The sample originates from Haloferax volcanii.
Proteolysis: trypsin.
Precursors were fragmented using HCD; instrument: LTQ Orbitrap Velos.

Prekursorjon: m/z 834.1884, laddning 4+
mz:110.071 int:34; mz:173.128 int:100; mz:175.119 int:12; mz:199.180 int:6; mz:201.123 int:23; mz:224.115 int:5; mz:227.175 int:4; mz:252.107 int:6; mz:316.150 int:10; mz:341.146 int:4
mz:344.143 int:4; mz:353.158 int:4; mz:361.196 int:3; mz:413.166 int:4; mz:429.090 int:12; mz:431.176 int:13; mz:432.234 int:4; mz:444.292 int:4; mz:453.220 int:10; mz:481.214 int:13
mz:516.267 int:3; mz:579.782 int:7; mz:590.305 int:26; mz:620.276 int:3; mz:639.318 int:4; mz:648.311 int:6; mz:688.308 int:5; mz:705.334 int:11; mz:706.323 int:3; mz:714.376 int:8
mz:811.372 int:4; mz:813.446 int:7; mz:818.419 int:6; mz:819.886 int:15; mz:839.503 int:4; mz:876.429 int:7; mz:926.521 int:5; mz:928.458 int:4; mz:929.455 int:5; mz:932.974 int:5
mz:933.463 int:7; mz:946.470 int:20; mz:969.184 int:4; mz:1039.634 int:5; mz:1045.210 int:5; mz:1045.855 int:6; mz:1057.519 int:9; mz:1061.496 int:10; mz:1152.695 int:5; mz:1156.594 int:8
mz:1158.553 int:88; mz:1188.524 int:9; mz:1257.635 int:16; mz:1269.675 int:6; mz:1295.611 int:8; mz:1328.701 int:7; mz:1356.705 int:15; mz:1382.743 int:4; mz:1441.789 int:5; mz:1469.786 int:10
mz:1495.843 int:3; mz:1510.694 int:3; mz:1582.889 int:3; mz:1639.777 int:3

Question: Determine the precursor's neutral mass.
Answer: A neutral mass of 3332.724 Da follows from (m/z − 1.00728) × 4.

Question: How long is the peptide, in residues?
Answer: 30 residues.

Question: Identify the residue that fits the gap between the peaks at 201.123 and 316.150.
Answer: It works out to 115.027, which fits aspartate (D) (residue mass 115.027).

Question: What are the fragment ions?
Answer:
175.119 → y1
361.196 → y2
432.234 → y3
590.305 → y5
705.334 → y6
818.419 → y7
946.470 → y8
1061.496 → y9
1158.553 → y10
579.782 → y10 2+
1295.611 → y11
648.311 → y11 2+
1510.694 → y13
819.886 → y15 2+
876.429 → y16 2+
932.974 → y17 2+
1045.210 → y28 3+
201.123 → b2
316.150 → b3
431.176 → b4
1257.635 → b11
1356.705 → b12
1469.786 → b13
1582.889 → b14
688.308 → y6-NH3
928.458 → y8-H2O
929.455 → y8-NH3
811.372 → y15-NH3 2+
413.166 → b4-H2O
173.128 → a2
1328.701 → a12
1441.789 → a13
199.180 → int LI-CO
224.115 → int NH-CO
227.175 → int LI
252.107 → int NH
341.146 → int PDQ
344.143 → int IDD
353.158 → int TNH
110.071 → imm H

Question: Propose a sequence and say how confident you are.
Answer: {"SIDDISLIRDEVILIGATNHPDQLDSAAWR": "probable, 90%"}

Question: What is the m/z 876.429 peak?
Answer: m/z 876.429 is labelled y16 2+, which refers to the last 16 residues (IGATNHPDQLDSAAWR), charge 2+.

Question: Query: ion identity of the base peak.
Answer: m/z 173.128, ion a2, the first 2 residues (SI), charge 1+, minus CO.

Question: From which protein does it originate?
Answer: ATP-binding protein (JK351_12610, A0A8T5CEP5), residues 311 to 340; the same sequence is also encoded elsewhere (other genes: 1).

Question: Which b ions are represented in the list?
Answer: b2, b3, b4, b11, b12, b13 and b14.